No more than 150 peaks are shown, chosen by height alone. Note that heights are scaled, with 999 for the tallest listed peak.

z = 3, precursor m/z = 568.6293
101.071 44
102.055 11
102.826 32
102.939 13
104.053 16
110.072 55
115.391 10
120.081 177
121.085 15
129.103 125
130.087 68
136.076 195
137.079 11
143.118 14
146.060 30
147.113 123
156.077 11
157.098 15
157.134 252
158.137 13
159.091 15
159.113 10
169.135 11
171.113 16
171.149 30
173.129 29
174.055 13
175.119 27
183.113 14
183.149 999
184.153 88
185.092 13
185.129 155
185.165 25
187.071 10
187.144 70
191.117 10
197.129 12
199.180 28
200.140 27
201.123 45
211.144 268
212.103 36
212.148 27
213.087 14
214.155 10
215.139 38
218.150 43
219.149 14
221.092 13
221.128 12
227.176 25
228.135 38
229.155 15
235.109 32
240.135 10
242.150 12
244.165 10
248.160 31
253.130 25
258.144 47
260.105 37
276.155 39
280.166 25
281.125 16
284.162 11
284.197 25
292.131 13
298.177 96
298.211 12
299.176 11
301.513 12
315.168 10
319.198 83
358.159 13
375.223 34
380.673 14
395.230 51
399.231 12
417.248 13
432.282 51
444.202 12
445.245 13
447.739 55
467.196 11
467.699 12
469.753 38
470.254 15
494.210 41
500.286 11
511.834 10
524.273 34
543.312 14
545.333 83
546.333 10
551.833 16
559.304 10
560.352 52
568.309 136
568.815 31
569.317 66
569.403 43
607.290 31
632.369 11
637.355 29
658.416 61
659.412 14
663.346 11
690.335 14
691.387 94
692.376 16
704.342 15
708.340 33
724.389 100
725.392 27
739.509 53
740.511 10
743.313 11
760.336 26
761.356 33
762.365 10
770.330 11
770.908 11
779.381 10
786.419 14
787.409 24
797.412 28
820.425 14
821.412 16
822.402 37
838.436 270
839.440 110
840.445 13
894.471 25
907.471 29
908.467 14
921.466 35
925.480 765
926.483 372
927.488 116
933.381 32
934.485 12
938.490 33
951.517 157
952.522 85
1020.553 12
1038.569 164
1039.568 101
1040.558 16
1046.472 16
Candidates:
  YGEGHQAW(kyn)IIGIVEK | 0.35
Measured neutral mass: 1702.866 Da
Assigned peaks:
* 101.071 = immonium Q
* 102.055 = immonium E
* 110.072 = immonium H
* 129.103 = y1-H2O
* 130.087 = y1-NH3
* 136.076 = immonium Y
* 137.079 = immonium Y isotope
* 147.113 = y1
* 159.091 = immonium W
* 221.092 = b2
* 258.144 = y2-H2O
* 276.155 = y2
* 375.223 = y3
* 467.196 = b8^2
* 467.699 = b8^2 isotope
* 545.333 = y5
* 546.333 = y5 isotope
* 658.416 = y6
* 743.313 = b7
* 770.908 = y14^2
* 779.381 = b14^2
* 933.381 = b8
* 1046.472 = b9

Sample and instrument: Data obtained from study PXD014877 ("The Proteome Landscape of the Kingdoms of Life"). Experimental condition: organism: Gallus gallus; fraction: high-pH fraction 7. Proteolytic enzyme: trypsin. The instrument was Q Exactive, and the fragmentation method was HCD.